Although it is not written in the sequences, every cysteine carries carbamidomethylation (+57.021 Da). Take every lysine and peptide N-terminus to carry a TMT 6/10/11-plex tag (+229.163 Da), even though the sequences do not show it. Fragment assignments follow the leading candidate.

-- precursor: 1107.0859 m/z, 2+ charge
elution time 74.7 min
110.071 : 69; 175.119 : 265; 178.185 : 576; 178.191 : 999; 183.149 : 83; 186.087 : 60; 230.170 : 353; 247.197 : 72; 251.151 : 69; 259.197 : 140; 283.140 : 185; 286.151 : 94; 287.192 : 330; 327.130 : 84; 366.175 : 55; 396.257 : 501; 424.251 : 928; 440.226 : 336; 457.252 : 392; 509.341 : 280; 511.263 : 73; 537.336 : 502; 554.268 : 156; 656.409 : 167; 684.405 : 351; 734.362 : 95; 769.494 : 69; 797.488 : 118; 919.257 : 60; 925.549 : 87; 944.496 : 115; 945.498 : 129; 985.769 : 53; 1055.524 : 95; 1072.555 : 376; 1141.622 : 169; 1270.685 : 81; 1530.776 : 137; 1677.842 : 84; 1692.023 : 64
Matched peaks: 175.119 is y1, 457.252 is y4, 734.362 is y6, 944.496 is y8, 1072.555 is y9, 287.192 is b1, 424.251 is b2, 537.336 is b3, 684.405 is b4, 797.488 is b5, 925.549 is b6, 1141.622 is b8, 286.151 is y2-NH3, 440.226 is y4-NH3, 554.268 is y5-NH3, 1055.524 is y9-NH3, 259.197 is a1, 396.257 is a2, 509.341 is a3, 656.409 is a4, 769.494 is a5, 186.087 is int. GQ, 251.151 is int. HL, 283.140 is int. PGQ, 110.071 is imm(H), 230.170 is cleaved tag, 945.498 is y8 isotope
What it could be:
  GHLFLQTDQPIYNPGQR (almost certain, 99%)
PTMs: only the fixed ones
Mass error: -0.9 ppm
Share of listed intensity explained: 73%
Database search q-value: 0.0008
Measured neutral mass: 2212.157 Da
Order not fixed by the main ion series: T7-D8, P10-I11, Y12-N13, P14-Q16

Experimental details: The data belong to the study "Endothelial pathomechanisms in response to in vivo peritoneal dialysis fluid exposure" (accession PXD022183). Sample organism: Homo sapiens. The sample was digested using trypsin. Which instrument and fragmentation? Q Exactive and HCD.